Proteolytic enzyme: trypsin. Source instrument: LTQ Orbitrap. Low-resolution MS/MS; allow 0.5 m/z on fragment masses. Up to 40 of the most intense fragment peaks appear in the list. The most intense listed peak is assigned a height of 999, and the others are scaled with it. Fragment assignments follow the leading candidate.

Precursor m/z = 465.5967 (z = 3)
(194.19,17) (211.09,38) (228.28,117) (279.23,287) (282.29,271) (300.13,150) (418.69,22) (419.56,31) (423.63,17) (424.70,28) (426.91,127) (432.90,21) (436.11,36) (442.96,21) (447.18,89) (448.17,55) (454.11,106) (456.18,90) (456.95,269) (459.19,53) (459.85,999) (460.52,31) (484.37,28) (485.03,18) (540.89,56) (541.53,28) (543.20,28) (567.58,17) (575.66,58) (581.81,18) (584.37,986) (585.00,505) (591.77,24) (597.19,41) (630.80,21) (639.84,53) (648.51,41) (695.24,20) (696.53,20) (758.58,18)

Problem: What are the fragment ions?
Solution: 211.09 b2-NH3, 228.28 b2, 279.23 y7-H2O+++ or y7-NH3+++, 426.91 y7++, 459.85 prec-H2O+++, 484.37 y8++, 540.89 y9++, 543.20 b5, 584.37 y10++, 648.51 y11++

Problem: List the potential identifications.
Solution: VQSLDSLQHVLR
Confidence in the match: near certain
Runners-up: nothing close

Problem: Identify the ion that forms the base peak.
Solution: m/z 459.85, ion prec-H2O+++, the whole peptide after loss of water.

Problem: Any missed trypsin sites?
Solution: None were missed.